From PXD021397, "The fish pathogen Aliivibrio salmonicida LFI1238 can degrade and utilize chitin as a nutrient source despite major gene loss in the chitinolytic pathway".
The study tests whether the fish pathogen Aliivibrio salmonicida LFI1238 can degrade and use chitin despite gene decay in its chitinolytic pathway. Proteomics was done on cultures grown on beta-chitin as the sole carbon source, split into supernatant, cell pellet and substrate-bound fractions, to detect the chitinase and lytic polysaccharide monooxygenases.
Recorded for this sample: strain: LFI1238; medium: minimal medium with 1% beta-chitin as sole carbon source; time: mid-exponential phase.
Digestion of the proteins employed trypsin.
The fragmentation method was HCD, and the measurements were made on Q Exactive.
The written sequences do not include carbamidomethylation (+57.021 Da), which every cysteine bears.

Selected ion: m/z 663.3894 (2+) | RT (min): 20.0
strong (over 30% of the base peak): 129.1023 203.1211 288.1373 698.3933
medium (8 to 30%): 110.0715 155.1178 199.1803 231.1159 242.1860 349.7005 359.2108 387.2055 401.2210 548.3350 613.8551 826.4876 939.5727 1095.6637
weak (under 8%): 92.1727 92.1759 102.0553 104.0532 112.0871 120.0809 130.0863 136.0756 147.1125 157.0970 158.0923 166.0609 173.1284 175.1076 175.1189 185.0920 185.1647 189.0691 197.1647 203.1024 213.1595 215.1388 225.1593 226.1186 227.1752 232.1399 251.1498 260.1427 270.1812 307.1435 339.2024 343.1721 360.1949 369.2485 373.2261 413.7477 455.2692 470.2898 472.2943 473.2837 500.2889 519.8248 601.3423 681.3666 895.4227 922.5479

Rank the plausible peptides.
VMGVLKPQIQGR (99%)

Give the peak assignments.
104.0532 imm M
112.0871 imm R-17
129.1023 GV-28 internal
157.0970 GV internal
158.0923 y1-17
175.1189 y1
185.1647 VL-28 internal
189.0691 MG internal
203.1211 a2
213.1595 VL internal
226.1186 PQ internal
231.1159 b2
232.1399 y2
242.1860 LK internal
260.1427 a3
270.1812 GVL internal
288.1373 b3
339.2024 PQI internal
343.1721 y3-17
349.7005 y6^2
359.2108 a4
360.1949 y3
387.2055 b4
401.2210 MGVL internal
413.7477 y7^2
455.2692 y4-18
470.2898 y8^2
472.2943 a5
473.2837 y4
500.2889 b5
519.8248 y9^2
548.3350 y10^2
601.3423 y5
613.8551 y11^2
681.3666 y6-17
698.3933 y6
826.4876 y7
922.5479 y8-17
939.5727 y8
1095.6637 y10

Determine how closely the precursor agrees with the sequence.
The calculated m/z comes out at 663.3897, for an error of -0.5 ppm.

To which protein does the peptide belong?
Glutamyl-tRNA amidotransferase (VSAL_I2695, B6EM16), residues 121 to 132.

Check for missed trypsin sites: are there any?
No.